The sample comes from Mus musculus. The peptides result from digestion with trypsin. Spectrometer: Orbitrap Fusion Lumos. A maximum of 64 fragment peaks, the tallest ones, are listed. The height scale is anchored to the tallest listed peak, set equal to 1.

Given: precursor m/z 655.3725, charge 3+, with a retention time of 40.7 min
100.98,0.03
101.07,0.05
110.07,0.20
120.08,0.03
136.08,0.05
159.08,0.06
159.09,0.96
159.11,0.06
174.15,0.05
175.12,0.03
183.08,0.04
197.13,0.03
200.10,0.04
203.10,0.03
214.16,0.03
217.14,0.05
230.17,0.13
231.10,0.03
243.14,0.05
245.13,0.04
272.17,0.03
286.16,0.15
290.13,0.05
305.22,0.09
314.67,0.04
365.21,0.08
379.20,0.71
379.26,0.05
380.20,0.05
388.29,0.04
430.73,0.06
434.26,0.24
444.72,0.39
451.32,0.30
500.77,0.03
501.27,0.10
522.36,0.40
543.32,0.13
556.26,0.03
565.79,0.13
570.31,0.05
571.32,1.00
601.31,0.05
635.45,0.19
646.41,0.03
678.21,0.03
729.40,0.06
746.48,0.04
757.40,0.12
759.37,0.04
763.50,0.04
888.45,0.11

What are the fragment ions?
[(571.32, "b2"), (159.09, "imm. W"), (379.20, "b3 2+"), (522.36, "y2"), (444.72, "b4 2+"), (451.32, "y1"), (434.26, "b1"), (110.07, "imm. H"), (635.45, "y3"), (286.16, "b2 2+"), (565.79, "b6 2+"), (543.32, "a2"), (757.40, "b3"), (888.45, "b4"), (501.27, "b5 2+"), (305.22, "cleaved tag"), (729.40, "a3"), (601.31, "b7 2+"), (243.14, "internal-LE"), (217.14, "internal-ML-CO"), (101.07, "imm. Q"), (763.50, "y4"), (746.48, "y4-NH3"), (200.10, "internal-AQ"), (245.13, "internal-ML")]

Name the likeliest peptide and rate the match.
[TMTpro]-EHWMLEAQLAK[TMTpro]
Assignment confidence: near certain, 99%
Runners-up: none close

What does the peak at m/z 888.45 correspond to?
You are looking at b4 at m/z 888.45, which corresponds to the first 4 residues (EHWM), charge 1+.

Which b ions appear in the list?
b1, b2, b3, b4, b5, b6 and b7.

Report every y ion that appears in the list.
y1, y2, y3 and y4.

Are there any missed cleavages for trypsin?
No missed sites.